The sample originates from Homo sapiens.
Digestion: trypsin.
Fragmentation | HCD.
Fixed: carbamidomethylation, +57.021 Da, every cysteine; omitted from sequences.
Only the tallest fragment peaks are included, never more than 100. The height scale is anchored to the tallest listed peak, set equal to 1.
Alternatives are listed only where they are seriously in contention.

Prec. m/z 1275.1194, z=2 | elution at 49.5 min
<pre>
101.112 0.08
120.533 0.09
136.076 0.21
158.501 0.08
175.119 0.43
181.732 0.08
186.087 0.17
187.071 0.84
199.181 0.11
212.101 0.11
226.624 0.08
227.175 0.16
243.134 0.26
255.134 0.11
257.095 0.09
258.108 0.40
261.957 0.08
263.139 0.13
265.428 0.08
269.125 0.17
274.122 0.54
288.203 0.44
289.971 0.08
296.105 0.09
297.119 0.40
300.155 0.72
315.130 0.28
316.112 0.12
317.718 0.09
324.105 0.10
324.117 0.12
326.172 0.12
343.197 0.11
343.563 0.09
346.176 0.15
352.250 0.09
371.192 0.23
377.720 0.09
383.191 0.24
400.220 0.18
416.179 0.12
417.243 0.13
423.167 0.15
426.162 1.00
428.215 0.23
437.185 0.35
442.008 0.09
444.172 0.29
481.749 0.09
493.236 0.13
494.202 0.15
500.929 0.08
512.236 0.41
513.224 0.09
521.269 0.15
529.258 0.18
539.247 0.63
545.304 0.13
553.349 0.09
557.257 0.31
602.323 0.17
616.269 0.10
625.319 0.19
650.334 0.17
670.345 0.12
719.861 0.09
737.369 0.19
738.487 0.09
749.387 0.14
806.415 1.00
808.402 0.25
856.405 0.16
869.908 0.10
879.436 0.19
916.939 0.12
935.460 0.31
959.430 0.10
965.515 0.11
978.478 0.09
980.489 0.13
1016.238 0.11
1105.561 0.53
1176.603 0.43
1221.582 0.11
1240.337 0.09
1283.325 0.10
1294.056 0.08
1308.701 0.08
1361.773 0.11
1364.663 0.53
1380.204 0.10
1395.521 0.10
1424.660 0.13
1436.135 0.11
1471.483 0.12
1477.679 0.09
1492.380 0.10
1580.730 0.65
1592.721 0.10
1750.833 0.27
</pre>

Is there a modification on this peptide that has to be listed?
No reportable modification.

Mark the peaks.
m/z 175.12: y1
m/z 186.09: int(GQ)
m/z 187.07: b2
m/z 199.18: int(LL-CO)
m/z 227.18: int(LL)
m/z 243.13: int(EL)
m/z 258.11: b3
m/z 288.20: y2
m/z 297.12: b4-H2O
m/z 300.16: int(GEL)
m/z 315.13: b4
m/z 371.19: int(QEL)
m/z 400.22: y3-NH3
m/z 416.18: a5
m/z 417.24: y3
m/z 426.16: b5-H2O
m/z 428.22: int(GQEL)
m/z 444.17: b5
m/z 529.26: a6
m/z 539.25: b6-H2O
m/z 545.30: y4
m/z 557.26: b6
m/z 602.32: y5
m/z 670.35: b7
m/z 749.39: y6
m/z 806.42: y7
m/z 856.41: b9
m/z 935.46: y8
m/z 1105.56: y10
m/z 1176.60: y11
m/z 1364.66: y13
m/z 1580.73: y15
m/z 1750.83: y17

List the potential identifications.
- EGAGELLEGISEGMAGLEGFGQELR (confidence 99%)